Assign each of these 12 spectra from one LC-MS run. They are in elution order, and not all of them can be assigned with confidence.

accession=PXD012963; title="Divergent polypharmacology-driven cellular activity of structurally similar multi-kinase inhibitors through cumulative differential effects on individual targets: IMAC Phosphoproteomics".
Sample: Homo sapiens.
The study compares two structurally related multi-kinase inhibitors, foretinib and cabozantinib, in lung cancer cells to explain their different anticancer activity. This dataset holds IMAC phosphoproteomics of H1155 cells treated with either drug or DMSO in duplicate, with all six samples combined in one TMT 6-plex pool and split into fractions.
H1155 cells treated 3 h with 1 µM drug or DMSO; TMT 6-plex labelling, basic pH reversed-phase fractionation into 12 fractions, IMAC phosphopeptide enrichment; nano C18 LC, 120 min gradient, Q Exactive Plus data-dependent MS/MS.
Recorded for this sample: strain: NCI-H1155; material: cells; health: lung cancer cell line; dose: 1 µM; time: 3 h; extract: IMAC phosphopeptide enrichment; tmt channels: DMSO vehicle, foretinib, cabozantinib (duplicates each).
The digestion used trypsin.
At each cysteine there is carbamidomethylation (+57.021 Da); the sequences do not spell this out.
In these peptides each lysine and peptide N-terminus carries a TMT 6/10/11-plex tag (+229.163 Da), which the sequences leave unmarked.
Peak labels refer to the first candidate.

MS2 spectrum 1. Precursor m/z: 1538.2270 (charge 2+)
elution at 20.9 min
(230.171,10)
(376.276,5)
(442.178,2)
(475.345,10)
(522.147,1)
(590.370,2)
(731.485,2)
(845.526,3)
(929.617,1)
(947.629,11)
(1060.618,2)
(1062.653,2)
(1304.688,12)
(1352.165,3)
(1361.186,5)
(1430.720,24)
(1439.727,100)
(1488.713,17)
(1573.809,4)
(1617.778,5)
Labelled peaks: [(376.276, "y1"), (475.345, "y2"), (590.370, "y3"), (947.629, "y4"), (1062.653, "y5"), (731.485, "b3"), (845.526, "b4"), (1060.618, "b6"), (1304.688, "b8"), (929.617, "y4-H2O"), (1617.778, "b11-H3PO4"), (230.171, "cleaved tag")]
Interpretation: SGKNSQEDS[Phospho]EDS[Phospho]EDKDVK via the M+2 peak (confident, 98%)
Modifications: phosphorylation on S9 and phosphorylation on S12
Molecular formula: C109[13C]16H207N27[15N]4O53P2
Cleavages seen: 9 of 17
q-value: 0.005

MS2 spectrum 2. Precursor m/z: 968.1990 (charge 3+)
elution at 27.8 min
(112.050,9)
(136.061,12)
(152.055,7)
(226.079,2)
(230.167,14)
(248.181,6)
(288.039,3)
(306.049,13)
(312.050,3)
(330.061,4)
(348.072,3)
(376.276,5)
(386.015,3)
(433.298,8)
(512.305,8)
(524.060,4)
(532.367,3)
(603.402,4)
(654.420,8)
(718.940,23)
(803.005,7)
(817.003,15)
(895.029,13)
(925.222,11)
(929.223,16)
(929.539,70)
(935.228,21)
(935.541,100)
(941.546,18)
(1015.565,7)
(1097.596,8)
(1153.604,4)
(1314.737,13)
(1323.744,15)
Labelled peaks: [(376.276, "y1"), (433.298, "y2"), (532.367, "y3"), (603.402, "y4"), (1015.565, "y8"), (654.420, "b5++"), (718.940, "b6++"), (817.003, "b8++"), (895.029, "b10-H3PO4++")]
Interpretation: KFSKEEPVSS[Phospho]GPEEAVGK via the M+1 peak (likely, 70%) or KFSKEEPVS[Phospho]SGPEEAVGK via the M+1 peak (unlikely, 15%)

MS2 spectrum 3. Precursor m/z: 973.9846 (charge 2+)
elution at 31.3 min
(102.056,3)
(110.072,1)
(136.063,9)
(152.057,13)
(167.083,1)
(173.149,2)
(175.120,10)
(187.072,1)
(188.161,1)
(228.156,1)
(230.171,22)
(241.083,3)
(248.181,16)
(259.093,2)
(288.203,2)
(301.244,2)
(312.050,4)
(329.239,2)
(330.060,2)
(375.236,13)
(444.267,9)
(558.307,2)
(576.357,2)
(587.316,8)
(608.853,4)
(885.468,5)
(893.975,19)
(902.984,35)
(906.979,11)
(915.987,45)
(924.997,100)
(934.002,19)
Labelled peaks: [(175.120, "y1"), (288.203, "y2"), (375.236, "y3"), (587.316, "y5"), (329.239, "b1"), (444.267, "b2"), (558.307, "b3"), (301.244, "a1"), (230.171, "cleaved tag")]
Interpretation: VDNLTYRTS[Phospho]PDSLR via the M+1 peak (likely, 70%) or VDNLT[Phospho]YRTSPDSLR via the M+1 peak (unlikely, 10%) or VDNLTYRT[Phospho]SPDSLR via the M+1 peak (unlikely, 5%)

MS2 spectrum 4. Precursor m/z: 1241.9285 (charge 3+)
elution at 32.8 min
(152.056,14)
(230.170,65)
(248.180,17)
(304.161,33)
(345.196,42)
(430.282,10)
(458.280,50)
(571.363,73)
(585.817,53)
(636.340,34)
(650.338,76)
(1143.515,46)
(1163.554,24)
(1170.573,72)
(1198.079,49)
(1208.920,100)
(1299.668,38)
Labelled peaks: [(345.196, "b1"), (458.280, "b2"), (571.363, "b3"), (585.817, "b9++"), (1299.668, "b10"), (650.338, "b10++"), (1198.079, "b21++"), (430.282, "a2"), (230.170, "cleaved tag")]
Interpretation: DLLPSGSRDEPPPASQSTSQDCSQALKQS[Phospho]P via the M+2 peak (possible, 40%) or DLLPSGSRDEPPPASQSTSQDCS[Phospho]QALKQSP via the M+2 peak (unlikely, 5%)

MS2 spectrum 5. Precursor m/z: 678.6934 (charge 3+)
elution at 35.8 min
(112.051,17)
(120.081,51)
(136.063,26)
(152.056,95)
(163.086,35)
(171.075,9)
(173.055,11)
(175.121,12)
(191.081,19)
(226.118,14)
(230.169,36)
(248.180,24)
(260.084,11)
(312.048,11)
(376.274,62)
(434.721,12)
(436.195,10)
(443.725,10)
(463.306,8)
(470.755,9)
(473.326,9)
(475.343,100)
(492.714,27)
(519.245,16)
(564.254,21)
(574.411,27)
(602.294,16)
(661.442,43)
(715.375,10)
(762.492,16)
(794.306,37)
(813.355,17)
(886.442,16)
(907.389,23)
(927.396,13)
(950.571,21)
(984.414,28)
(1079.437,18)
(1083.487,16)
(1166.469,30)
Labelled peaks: [(376.274, "y1"), (475.343, "y2"), (574.411, "y3"), (661.442, "y4"), (762.492, "y5"), (950.571, "y7"), (813.355, "b5"), (927.396, "b6"), (984.414, "b7"), (1083.487, "b8"), (602.294, "b4-H3PO4"), (715.375, "b5-H3PO4"), (886.442, "b7-H3PO4"), (230.169, "cleaved tag")]
Interpretation: SSS[Phospho]ELNGVSTTSVVK via the M+1 peak (possible, 55%) or SS[Phospho]SELNGVSTTSVVK via the M+1 peak (unlikely, 30%) or S[Phospho]SSELNGVSTTSVVK via the M+1 peak (unlikely, 15%)

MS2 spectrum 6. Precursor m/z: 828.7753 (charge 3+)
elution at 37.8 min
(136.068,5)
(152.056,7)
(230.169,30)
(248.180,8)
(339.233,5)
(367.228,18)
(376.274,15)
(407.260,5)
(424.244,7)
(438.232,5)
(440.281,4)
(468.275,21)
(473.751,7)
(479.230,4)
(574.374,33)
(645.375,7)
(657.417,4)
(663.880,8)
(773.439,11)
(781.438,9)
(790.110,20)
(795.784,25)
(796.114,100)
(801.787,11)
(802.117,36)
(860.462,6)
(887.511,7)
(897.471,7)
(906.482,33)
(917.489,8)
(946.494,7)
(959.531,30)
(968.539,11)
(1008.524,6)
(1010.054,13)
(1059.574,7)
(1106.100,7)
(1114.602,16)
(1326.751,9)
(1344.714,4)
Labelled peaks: [(376.274, "y1"), (574.374, "y3"), (1008.524, "y15++"), (367.228, "b1"), (468.275, "b2"), (438.232, "b5++"), (946.494, "b6"), (473.751, "b6++"), (1059.574, "b7"), (657.417, "y4-H3PO4"), (407.260, "y5-H3PO4++"), (1326.751, "y10-H3PO4"), (663.880, "y10-H3PO4++"), (959.531, "y15-H3PO4++"), (1010.054, "y16-H3PO4++"), (906.482, "b14-H3PO4++"), (339.233, "a1"), (440.281, "a2"), (795.784, "precursor-H3PO4+++"), (479.230, "internal-PFYA"), (230.169, "cleaved tag"), (796.114, "precursor-H3PO4+++ isotope")]
Interpretation: HTPFYALPSSLERT[Phospho]PTK via the M+1 peak (probable, 85%) or HTPFYALPS[Phospho]SLERTPTK via the M+1 peak (unlikely, 5%) or HTPFYALPSS[Phospho]LERTPTK via the M+1 peak (unlikely, 5%)
Modifications: phosphorylation on T14
Molecular formula: C105[13C]8H178N25[15N]2O33P
Cleavages seen: 7 of 16

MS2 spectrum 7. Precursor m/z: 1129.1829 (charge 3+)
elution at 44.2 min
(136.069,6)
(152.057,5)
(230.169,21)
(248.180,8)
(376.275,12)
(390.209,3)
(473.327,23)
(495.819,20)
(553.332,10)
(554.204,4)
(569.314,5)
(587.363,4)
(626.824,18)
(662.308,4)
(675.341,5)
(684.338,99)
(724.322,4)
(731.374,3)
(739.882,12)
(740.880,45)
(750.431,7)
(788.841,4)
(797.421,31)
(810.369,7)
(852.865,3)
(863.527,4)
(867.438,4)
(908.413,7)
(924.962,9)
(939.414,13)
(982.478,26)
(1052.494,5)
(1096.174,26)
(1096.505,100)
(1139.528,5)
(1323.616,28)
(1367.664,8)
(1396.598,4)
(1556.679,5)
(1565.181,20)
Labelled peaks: [(390.209, "y3"), (810.369, "y6"), (939.414, "y7"), (1052.494, "y8"), (1139.528, "y9"), (1323.616, "y11"), (662.308, "y11++"), (569.314, "b5++"), (626.824, "b6++"), (1367.664, "b7"), (684.338, "b7++"), (740.880, "b8++"), (797.421, "b9++"), (675.341, "b7-H2O++"), (867.438, "b11-H3PO4++"), (924.962, "b12-H3PO4++"), (982.478, "b13-H3PO4++"), (1096.174, "precursor-H3PO4+++"), (230.169, "cleaved tag"), (1096.505, "precursor-H3PO4+++ isotope")]
Interpretation: KEYEEDDILAS[Phospho]DDPSSIEQYENTR via the M+1 peak (confident, 99%)
Modifications: phosphorylation on S11
Molecular formula: C135[13C]8H221N32[15N]2O58P
Cleavages seen: 11 of 23
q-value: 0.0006

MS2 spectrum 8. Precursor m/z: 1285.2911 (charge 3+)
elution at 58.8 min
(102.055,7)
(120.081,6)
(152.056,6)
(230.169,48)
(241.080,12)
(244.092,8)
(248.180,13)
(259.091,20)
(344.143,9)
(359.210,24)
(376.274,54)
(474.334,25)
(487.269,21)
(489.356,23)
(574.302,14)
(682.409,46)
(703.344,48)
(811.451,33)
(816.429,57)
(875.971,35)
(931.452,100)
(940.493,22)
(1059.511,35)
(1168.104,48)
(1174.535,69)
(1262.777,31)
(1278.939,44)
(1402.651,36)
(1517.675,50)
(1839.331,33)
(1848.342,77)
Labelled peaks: [(376.274, "y1"), (489.356, "y2"), (474.334, "y4++"), (682.409, "y8++"), (811.451, "y10++"), (875.971, "y11++"), (940.493, "y12++"), (359.210, "b1"), (487.269, "b2"), (574.302, "b3"), (703.344, "b4"), (816.429, "b5"), (931.452, "b6"), (1059.511, "b7"), (1174.535, "b8"), (1402.651, "b10"), (1517.675, "b11"), (241.080, "internal-EE-H2O"), (244.092, "internal-DQ"), (259.091, "internal-EE"), (344.143, "internal-DLD"), (102.055, "immonium E"), (230.169, "cleaved tag")]
Interpretation: EQSELDQDLDDVEEVEEEETGEETKLK via the M+1 peak (confident, 99%)
Modifications: only the fixed ones
Molecular formula: C153[13C]12H265N34[15N]3O67
Cleavages seen: 17 of 26
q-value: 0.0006

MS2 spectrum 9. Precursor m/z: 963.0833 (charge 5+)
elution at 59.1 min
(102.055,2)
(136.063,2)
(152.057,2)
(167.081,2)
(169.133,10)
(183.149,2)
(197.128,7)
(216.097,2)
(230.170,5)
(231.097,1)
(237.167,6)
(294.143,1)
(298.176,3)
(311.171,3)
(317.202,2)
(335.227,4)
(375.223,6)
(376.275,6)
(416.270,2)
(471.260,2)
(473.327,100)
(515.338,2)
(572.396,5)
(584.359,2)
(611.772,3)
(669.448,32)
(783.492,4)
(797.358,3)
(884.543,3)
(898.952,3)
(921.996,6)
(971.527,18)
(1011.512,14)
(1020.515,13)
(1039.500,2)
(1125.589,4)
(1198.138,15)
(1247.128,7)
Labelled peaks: [(376.275, "y1"), (473.327, "y2"), (237.167, "y2++"), (572.396, "y3"), (669.448, "y4"), (335.227, "y4++"), (783.492, "y5"), (884.543, "y6"), (317.202, "b1"), (416.270, "b2"), (515.338, "b3"), (797.358, "b5"), (898.952, "b12++"), (1020.515, "b15++"), (1125.589, "b17++"), (584.359, "b4-H3PO4"), (921.996, "b14-H3PO4++"), (971.527, "b15-H3PO4++"), (1011.512, "b15-H2O++"), (1247.128, "b20-H3PO4++"), (169.133, "internal-VP-CO"), (197.128, "internal-VP"), (216.097, "internal-TN"), (231.097, "internal-ET"), (298.176, "internal-PLS"), (311.171, "internal-NPV"), (102.055, "immonium E"), (230.170, "cleaved tag")]
Interpretation: SVVS[Phospho]DLEADDVKGSVPLSSS[Phospho]PPATHFPDETEITNPVPK via the M+2 peak (possible, 55%) or SVVS[Phospho]DLEADDVKGSVPLS[Phospho]SSPPATHFPDETEITNPVPK via the M+2 peak (unlikely, 15%) or SVVS[Phospho]DLEADDVKGSVPLSS[Phospho]SPPATHFPDETEITNPVPK via the M+2 peak (unlikely, 15%)

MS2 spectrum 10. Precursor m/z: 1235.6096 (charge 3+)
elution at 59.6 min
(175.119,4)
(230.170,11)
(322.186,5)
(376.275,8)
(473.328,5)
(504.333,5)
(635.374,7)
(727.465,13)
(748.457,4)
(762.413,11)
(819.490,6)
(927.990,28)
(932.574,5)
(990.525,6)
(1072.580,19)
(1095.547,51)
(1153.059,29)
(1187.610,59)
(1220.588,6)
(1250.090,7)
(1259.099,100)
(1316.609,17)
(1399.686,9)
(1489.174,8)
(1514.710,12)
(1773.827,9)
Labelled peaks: [(376.275, "y1"), (504.333, "y2"), (635.374, "y3"), (748.457, "y4"), (819.490, "y5"), (932.574, "y6"), (927.990, "y14++"), (1095.547, "y17++"), (1153.059, "y18++"), (1259.099, "y20++"), (1316.609, "y21++"), (1489.174, "y24++"), (727.465, "b4"), (1072.580, "b7"), (1187.610, "b8"), (1399.686, "b10"), (1514.710, "b11"), (1250.090, "y20-H2O++"), (230.170, "cleaved tag")]
Interpretation: IRLDETDDPDDYGDRESGCSFVLALMQK via the M+1 peak (probable, 90%)
Modifications: only the fixed ones
Molecular formula: C152[13C]8H253N39[15N]2O55S2
Cleavages seen: 12 of 27
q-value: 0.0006

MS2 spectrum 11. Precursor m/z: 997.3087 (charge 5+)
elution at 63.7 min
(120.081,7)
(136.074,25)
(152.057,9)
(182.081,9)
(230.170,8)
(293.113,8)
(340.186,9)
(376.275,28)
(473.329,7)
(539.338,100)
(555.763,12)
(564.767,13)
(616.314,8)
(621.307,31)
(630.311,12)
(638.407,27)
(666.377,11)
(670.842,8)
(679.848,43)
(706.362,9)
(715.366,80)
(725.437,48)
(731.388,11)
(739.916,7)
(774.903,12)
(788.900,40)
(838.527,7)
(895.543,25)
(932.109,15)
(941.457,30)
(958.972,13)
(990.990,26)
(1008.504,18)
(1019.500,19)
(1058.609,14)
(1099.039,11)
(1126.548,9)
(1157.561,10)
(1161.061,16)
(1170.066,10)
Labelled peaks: [(376.275, "y1"), (539.338, "y2"), (638.407, "y3"), (725.437, "y4"), (838.527, "y5"), (895.543, "y6"), (1058.609, "y7"), (630.311, "b8++"), (679.848, "b9++"), (715.366, "b10++"), (788.900, "b11++"), (1099.039, "b17++"), (564.767, "b7-H2O++"), (621.307, "b8-H2O++"), (670.842, "b9-H2O++"), (666.377, "b10-H3PO4++"), (706.362, "b10-H2O++"), (739.916, "b11-H3PO4++"), (958.972, "b15-H2O++"), (1008.504, "b16-H2O++"), (293.113, "internal-EY"), (340.186, "internal-PLE"), (120.081, "immonium F"), (136.074, "immonium Y"), (230.170, "cleaved tag")]
Interpretation: RYSDLT[Phospho]TLVAFPSSSVYPTKDEENNPLETEYGLSVYK via the M+2 peak (unlikely, 35%) or RYSDLTT[Phospho]LVAFPSSSVYPTKDEENNPLETEYGLSVYK via the M+2 peak (unlikely, 30%) or RYS[Phospho]DLTTLVAFPSSSVYPTKDEENNPLETEYGLSVYK via the M+2 peak (unlikely, 20%)

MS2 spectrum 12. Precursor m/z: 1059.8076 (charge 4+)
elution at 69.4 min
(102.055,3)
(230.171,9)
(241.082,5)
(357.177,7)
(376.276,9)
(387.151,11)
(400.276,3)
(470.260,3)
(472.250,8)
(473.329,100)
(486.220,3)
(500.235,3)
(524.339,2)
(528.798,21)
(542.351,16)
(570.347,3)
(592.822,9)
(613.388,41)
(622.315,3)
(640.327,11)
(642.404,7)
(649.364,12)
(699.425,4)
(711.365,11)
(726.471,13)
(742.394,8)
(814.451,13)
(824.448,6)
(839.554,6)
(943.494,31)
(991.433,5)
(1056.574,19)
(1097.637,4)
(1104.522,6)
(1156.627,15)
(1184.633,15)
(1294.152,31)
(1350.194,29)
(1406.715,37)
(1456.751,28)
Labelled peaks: [(376.276, "y1"), (473.329, "y2"), (640.327, "y3"), (711.365, "y4"), (824.448, "y5"), (400.276, "b2"), (642.404, "b4"), (699.425, "b5"), (814.451, "b6"), (943.494, "b7"), (1056.574, "b8"), (1184.633, "b9"), (1156.627, "b17++"), (1294.152, "b19++"), (542.351, "y3-H3PO4"), (622.315, "y3-H2O"), (613.388, "y4-H3PO4"), (726.471, "y5-H3PO4"), (839.554, "y6-H3PO4"), (1097.637, "y8-H3PO4"), (357.177, "internal-QID"), (387.151, "internal-QEE"), (470.260, "internal-LQID"), (486.220, "internal-DELQ"), (500.235, "internal-QEEL"), (102.055, "immonium E"), (230.171, "cleaved tag")]
Interpretation: AVELGDELQIDAIDDQKCDILVQEELLAS[Phospho]PK via the M+1 peak (probable, 95%)
Modifications: phosphorylation on S29
Molecular formula: C173[13C]12H308N40[15N]3O64PS
Cleavages seen: 14 of 30
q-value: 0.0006